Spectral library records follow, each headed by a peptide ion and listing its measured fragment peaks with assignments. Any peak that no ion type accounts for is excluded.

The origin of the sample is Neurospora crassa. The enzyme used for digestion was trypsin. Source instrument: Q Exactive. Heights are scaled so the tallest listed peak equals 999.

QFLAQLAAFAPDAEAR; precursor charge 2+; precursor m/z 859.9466
101.072 303 a1
120.081 316 imm F
157.134 63 int(LA-CO)
158.093 65 y1-NH3
175.119 393 y1
185.129 125 int(LA)
200.103 235 int(AQ)
213.087 71 int(PD)
233.165 85 int(FL-CO)
242.150 112 int(QL)
246.156 615 y2
248.140 573 a2
258.124 355 b2-H2O
259.107 90 b2-NH3
261.160 139 int(FL)
276.134 517 b2
284.124 123 int(APD)
313.187 255 int(LAQ)
332.197 66 int(FLA)
371.209 231 b3-H2O
372.191 746 b3-NH3
389.219 529 b3
413.168 92 int(PDAE)
442.247 155 b4-H2O
443.229 346 b4-NH3
446.236 874 y4
460.256 191 b4
484.205 77 int(PDAEA)
570.304 146 b5-H2O
588.315 64 b5
641.289 177 y6-NH3
658.317 507 y6
683.387 74 b6-H2O
684.374 200 b6-NH3
712.320 60 y7-NH3
729.354 478 y7
876.422 551 y8
947.459 718 y9
1018.497 999 y10
1131.580 494 y11
1259.647 185 y12
1330.677 265 y13
ID confidence: firm, 99%

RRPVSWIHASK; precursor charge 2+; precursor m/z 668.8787
110.072 999 imm H
112.088 161 imm R-NH3
129.103 597 y1-H2O
130.087 68 y1-NH3
147.113 244 y1
234.147 175 y2
305.184 257 y3
391.727 69 b6 2+
442.244 235 y4
448.273 85 b7 2+
508.283 313 b8-NH3 2+
516.797 692 b8 2+
543.805 184 b9-NH3 2+
552.321 157 b9 2+
586.830 77 b10-H2O 2+
587.326 85 b10-NH3 2+
659.881 193 prec-H2O 2+
660.376 555 prec-NH3 2+
765.422 75 b6-NH3
782.448 65 b6
867.542 169 a7
878.501 398 b7-NH3
895.529 178 b7
1024.571 85 y9
ID confidence: good, 90%

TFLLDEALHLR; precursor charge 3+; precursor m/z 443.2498
102.056 32 imm E
110.072 123 imm H
120.081 460 imm F
157.134 55 int(AL-CO)
175.119 211 y1
185.129 40 int(AL)
199.181 311 int(LL-CO)
201.124 170 int(LD-CO)
213.135 34 y3 2+
217.082 63 int(DE-CO)
221.129 999 a2
227.176 63 int(LL)
229.119 133 int(LD)
245.077 78 int(DE)
249.124 150 b2
251.151 60 int(LH)
261.160 36 y4-NH3 2+
288.204 110 y2
316.114 61 int(DEA)
342.203 44 int(LLD)
360.714 36 y6-H2O 2+
408.237 49 y3-NH3
425.262 183 y3
427.226 38 y7 2+
435.272 35 int(ALHL)
483.774 32 y8 2+
538.346 142 y4
609.385 215 y5
720.420 34 y6-H2O
738.426 206 y6
836.427 34 y7-NH3
853.454 419 y7
966.540 105 y8
ID confidence: firm, 99%

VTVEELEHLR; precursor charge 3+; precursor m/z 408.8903
102.056 161 imm E
110.072 585 imm H
112.088 133 imm R-NH3
158.093 230 y1-NH3
173.129 472 a2
175.119 999 y1
201.124 387 b2
288.203 213 y2
425.263 230 y3
554.302 134 y4
667.388 150 y5
796.433 164 y6
925.475 192 y7
ID confidence: firm, 99%